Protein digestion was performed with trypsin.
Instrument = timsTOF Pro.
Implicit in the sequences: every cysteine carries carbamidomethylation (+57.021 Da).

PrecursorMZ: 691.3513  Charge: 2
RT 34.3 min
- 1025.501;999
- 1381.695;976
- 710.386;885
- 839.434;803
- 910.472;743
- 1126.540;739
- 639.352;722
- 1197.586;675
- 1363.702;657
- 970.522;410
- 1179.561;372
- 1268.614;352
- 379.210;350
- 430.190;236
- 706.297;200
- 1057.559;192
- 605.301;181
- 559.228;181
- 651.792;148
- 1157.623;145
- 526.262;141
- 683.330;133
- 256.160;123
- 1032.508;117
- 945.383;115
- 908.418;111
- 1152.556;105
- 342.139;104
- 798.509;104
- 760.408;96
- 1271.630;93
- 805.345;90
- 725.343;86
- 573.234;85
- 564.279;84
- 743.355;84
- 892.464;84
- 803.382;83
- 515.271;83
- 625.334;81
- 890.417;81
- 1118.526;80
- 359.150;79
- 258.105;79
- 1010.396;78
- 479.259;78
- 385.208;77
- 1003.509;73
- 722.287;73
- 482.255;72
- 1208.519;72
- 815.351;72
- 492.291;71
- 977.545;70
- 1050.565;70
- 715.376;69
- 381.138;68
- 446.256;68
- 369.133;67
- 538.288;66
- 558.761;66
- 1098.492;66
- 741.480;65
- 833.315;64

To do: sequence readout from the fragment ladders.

Precursor record: m/z 691.3513 | charge 2+ | neutral mass 1380.688 Da.

y ions in order from the C-terminus, measured from water plus a proton (19.018):
y? 379.210: +360.192 = a stretch that the mass alone does not identify
y? 492.291: +113.081 = L/I
y? 639.352: +147.061 = F
y? 710.386: +71.034 = A
y? 839.434: +129.048 = E
y? 910.472: +71.038 = A
y? 1025.501: +115.029 = D
y? 1126.540: +101.039 = T
y? 1197.586: +71.046 = A
y? 1268.614: +71.028 = A
From the final y ion to the full peptide (MH+): 113.08 = L/I

b ladder (N-terminus first), start = proton (1.007):
b? 256.160: +255.153 = a gap that could be R + V
b? 743.355: +487.195 = a stretch that the mass alone does not identify
b? 890.417: +147.062 = F
b? 1003.509: +113.092 = L/I
Mass difference, last b ion to MH+ minus H2O: 360.18 = a stretch that the mass alone does not identify

These steps get as far as LAATDAEAFL[360.192 Da], leaving the gaps open. Read L as L or I.

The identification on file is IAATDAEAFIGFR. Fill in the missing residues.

GFR weighs 360.191, for the gap of 360.192.
Total: 1380.704 Da calculated, 1380.688 Da from the precursor.

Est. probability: 99%
Peak annotations: 379.210 (y3), 492.291 (y4), 639.352 (y5), 710.386 (y6), 839.434 (y7), 910.472 (y8), 1025.501 (y9), 1126.540 (y10), 1197.586 (y11), 1268.614 (y12), 256.160 (b3), 743.355 (b8), 890.417 (b9), 1003.509 (b10), 892.464 (y8-H2O), 1179.561 (y11-H2O), 725.343 (b8-H2O), 1381.695 (precursor)